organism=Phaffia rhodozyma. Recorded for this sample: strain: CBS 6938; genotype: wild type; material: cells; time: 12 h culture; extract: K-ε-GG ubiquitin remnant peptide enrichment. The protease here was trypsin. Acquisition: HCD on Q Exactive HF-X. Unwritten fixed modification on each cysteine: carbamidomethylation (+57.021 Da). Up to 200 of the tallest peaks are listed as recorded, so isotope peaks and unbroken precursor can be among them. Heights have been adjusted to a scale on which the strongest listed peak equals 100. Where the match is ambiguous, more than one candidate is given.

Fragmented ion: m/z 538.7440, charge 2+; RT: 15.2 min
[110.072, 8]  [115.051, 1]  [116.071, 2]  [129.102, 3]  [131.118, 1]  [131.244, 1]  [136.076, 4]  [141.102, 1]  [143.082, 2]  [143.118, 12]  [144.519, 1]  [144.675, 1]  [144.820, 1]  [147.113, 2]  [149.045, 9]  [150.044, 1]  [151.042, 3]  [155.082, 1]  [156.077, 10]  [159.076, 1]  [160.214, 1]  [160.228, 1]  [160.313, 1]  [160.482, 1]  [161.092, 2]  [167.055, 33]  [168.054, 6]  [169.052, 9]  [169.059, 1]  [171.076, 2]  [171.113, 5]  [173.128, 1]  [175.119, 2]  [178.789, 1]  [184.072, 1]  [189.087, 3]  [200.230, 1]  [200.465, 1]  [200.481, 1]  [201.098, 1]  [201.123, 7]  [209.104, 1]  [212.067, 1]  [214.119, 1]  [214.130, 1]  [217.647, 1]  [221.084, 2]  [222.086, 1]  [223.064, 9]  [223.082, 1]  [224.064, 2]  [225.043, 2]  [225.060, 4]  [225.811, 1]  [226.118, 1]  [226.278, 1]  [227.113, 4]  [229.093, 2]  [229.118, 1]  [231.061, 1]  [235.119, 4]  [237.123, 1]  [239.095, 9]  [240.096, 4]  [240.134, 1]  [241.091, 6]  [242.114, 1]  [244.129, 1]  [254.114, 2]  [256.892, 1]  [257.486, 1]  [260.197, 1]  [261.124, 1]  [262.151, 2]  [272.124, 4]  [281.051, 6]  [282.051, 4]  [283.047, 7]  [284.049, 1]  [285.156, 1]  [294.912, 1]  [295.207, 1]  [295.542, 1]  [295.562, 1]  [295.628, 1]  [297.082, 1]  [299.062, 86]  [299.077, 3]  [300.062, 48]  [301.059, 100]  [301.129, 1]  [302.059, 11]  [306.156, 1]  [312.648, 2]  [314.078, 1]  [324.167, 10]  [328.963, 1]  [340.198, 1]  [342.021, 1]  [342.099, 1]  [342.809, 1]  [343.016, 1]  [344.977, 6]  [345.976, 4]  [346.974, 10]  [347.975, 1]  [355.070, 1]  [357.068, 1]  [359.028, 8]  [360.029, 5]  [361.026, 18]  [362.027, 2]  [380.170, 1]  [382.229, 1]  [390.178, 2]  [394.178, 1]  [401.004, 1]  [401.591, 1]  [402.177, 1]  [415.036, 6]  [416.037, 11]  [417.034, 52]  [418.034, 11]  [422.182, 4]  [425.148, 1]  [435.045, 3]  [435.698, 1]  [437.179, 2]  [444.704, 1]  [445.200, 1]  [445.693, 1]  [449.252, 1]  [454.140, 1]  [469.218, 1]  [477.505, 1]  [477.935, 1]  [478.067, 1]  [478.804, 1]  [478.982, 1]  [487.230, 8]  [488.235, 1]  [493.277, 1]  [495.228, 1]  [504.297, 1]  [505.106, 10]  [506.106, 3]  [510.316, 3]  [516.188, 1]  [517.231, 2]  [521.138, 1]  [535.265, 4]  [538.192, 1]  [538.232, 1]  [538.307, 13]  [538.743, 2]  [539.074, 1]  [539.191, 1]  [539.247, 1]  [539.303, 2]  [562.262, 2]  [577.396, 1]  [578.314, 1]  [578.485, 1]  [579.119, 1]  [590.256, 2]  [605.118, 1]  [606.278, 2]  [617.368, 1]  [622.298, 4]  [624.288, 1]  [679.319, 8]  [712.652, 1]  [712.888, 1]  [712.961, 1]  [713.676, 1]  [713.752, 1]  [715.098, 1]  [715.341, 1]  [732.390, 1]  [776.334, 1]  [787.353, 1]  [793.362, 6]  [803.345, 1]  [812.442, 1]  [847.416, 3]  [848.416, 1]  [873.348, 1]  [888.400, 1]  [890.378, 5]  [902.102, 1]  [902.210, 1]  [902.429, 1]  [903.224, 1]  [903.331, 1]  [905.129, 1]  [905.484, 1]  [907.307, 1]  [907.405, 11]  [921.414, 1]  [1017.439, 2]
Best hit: STTYHPYAH, probability 90%
Mods: none
Formula: C49H65N13O15
Intensity explained: 8%
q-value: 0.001
Taxon: Phaffia rhodozyma
Termini: one end was not made by the enzyme
Interpreted peaks:
156.077 y1
110.072 immonium H
487.230 y4
136.076 immonium Y
227.113 y2
272.124 b3-18
189.087 b2
312.648 y5(2+)
390.178 y3
161.092 a2
538.743 prec(2+)
562.262 a5
171.076 b2-18
590.256 b5
444.704 y7(2+)
488.235 y4 iso1
888.400 y7
624.288 y5
787.353 y6
495.228 y8(2+)
921.414 b8
539.247 prec(2+) iso1
209.104 y2-18
469.218 y4-18
394.178 y6(2+)
435.698 y7-18(2+)